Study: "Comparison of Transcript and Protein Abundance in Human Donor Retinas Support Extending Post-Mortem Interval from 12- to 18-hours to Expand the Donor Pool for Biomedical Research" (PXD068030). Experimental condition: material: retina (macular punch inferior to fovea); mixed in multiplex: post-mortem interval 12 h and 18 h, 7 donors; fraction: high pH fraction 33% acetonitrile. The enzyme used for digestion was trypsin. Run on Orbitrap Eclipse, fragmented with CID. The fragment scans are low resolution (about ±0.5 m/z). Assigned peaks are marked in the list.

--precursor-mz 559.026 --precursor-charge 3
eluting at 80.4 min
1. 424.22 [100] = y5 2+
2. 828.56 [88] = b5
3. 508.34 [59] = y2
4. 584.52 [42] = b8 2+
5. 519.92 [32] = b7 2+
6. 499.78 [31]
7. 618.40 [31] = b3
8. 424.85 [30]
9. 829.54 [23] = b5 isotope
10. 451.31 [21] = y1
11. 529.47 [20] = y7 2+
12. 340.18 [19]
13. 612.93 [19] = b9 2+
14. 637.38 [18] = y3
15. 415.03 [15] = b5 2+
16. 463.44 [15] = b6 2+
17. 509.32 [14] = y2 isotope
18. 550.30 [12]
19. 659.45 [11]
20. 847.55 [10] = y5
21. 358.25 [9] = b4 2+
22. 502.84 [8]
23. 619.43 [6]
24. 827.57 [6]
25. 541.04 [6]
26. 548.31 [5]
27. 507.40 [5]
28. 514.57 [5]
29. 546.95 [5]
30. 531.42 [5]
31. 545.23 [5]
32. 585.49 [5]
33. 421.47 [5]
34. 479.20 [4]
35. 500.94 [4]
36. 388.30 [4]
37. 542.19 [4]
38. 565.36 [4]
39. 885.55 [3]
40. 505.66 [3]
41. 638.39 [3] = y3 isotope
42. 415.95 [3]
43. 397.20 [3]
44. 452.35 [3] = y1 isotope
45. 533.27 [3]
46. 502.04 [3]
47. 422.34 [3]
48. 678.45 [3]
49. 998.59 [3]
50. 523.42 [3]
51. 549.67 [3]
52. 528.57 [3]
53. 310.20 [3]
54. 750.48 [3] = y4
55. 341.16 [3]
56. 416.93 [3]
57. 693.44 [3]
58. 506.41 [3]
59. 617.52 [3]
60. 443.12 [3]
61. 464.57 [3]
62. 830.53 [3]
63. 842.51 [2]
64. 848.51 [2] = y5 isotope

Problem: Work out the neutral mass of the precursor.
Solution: Using (m/z − 1.00728) × 3, the mass is 1674.056 Da.

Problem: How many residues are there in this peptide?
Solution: Its length is 10 residues.

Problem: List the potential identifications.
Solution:
* [TMTpro]-SLLPLPLEGK[TMTpro], 99%